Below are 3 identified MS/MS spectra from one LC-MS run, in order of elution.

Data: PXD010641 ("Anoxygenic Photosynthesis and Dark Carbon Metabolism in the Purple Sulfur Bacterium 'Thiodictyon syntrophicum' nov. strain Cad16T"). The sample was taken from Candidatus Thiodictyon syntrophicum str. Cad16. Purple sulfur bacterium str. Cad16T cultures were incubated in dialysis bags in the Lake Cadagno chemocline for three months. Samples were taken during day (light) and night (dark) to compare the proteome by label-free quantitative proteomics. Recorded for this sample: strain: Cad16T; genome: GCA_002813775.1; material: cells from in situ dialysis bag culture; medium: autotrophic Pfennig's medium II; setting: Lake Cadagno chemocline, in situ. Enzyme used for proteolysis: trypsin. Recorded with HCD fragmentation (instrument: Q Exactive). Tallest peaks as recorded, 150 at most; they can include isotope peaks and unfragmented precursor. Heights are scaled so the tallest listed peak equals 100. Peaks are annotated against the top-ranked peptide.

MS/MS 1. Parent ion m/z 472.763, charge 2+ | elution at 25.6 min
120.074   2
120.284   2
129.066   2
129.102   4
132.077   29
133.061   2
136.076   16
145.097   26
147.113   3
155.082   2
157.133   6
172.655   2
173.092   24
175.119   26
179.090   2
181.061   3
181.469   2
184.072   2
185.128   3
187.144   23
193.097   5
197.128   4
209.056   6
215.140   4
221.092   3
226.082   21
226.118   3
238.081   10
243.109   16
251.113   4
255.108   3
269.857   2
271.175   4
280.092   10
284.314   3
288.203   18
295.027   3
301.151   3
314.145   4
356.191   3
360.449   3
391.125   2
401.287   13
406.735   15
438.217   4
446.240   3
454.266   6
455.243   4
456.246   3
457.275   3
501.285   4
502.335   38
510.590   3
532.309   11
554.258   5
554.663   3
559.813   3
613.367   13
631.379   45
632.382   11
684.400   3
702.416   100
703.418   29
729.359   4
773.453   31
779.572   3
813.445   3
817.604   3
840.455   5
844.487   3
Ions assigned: y1 +R = 175.12 | y2 +L = 288.20 | y3 +I = 401.29 | y4 +T = 502.34 | y5 +E = 631.38 | y6 +A = 702.42 | b2 +NQ = 243.11 | b3 +A = 314.15 | y2-17 = 271.18 | y5-18 = 613.37 | y6-18 = 684.40 | y7-17 = 813.45 | y7-18^2 = 406.74 | b2-17 = 226.08 | TI-28 internal = 187.14 | TI-18 internal = 197.13 | TI internal = 215.14 | y5 13C = 632.38 | y6 13C = 703.42
Suggested sequence: NQAETILR
How sure: 99%

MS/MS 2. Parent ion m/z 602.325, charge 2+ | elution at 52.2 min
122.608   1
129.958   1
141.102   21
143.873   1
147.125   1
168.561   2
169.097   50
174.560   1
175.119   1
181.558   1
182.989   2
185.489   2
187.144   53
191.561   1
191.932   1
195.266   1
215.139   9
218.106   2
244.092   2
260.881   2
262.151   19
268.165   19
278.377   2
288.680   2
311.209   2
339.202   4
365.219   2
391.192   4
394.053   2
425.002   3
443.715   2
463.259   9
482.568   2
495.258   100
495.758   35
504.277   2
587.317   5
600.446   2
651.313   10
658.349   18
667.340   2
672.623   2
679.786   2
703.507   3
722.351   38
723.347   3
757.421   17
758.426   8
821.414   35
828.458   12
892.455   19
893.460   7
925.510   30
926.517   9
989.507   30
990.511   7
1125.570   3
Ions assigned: y1 +R = 175.12 | y2 +S = 262.15 | y3 +E = 391.19 | y4 +L = 504.28 | y5 +M[+15.9949] = 651.31 | y6 +A = 722.35 | y7 +V = 821.41 | y8 +A = 892.46 | y9 +P = 989.51 | y9^2 = 495.26 | b2 +TL = 215.14 | y5-64 = 587.32 | y6-64 = 658.35 | y7-64 = 757.42 | y8-64 = 828.46 | y9-64 = 925.51 | y9-64^2 = 463.26 | b4-18 = 365.22 | a2 = 187.14 | PA-28 internal = 141.10 | PA internal = 169.10 | PAV internal = 268.17 | PAVA internal = 339.20 | y9^2 13C = 495.76 | y7-64 13C = 758.43 | y8 13C = 893.46 | y9-64 13C = 926.52 | y9 13C = 990.51
Suggested sequence: TLPAVAM[+15.9949]LESR
How sure: 99%

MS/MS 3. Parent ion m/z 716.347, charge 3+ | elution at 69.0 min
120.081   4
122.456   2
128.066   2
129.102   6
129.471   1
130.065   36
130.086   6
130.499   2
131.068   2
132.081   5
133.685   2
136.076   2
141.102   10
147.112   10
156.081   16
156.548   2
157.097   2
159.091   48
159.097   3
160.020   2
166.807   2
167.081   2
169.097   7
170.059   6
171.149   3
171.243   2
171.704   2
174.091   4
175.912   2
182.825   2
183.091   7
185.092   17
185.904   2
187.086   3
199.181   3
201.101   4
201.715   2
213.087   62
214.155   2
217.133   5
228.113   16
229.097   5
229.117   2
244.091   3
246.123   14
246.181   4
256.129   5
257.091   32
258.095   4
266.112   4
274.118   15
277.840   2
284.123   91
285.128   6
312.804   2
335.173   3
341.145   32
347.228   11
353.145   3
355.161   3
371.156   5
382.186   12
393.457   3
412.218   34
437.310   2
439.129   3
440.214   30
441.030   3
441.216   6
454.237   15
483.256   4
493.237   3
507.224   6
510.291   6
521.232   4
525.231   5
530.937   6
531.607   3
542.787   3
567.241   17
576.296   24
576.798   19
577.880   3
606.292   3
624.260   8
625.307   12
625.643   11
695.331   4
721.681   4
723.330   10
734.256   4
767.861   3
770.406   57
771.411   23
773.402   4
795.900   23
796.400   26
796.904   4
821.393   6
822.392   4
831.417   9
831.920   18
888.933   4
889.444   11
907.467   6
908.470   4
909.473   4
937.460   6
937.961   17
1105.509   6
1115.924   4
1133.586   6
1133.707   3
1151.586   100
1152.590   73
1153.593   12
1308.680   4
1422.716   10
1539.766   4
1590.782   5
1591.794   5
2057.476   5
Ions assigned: y1 +K = 147.11 | y2 +V = 246.18 | y3 +T = 347.23 | y4 +Y = 510.29 | y6 +PY = 770.41 | y7 +H = 907.47 | y7^2 = 454.24 | y9 +PF = 1151.59 | y9^2 = 576.30 | y14 = 1590.78 | y14^2 = 795.90 | y15^2 +A = 831.42 | y16^2 +D = 888.93 | y17^2 +P = 937.46 | y17^3 = 625.31 | b2 +WS = 274.12 | y1-18 = 129.10 | y1-17 = 130.09 | a2 = 246.12 | ADG internal = 244.09 | PDA internal = 284.12 | PADG internal = 341.15 | DAPA internal = 355.16 | SPDA internal = 371.16 | PFH internal = 382.19 | PADGV internal = 440.21 | PYYT internal = 525.23 | PDAPAD internal = 567.24 | immonium F = 120.08 | immonium Y = 136.08 | immonium W = 159.09 | PDA internal 13C = 285.13 | PADGV internal 13C = 441.22 | y9^2 13C = 576.80 | y17^3 13C = 625.64 | y6 13C = 771.41 | y14^2 13C = 796.40 | y14^2 13C2 = 796.90 | y15^2 13C = 831.92 | y7 13C = 908.47 | y7 13C2 = 909.47 | y9 13C = 1152.59 | y9 13C2 = 1153.59 | y14 13C = 1591.79
Suggested sequence: WSPDAPADGVPFHPYYTVK
How sure: 99%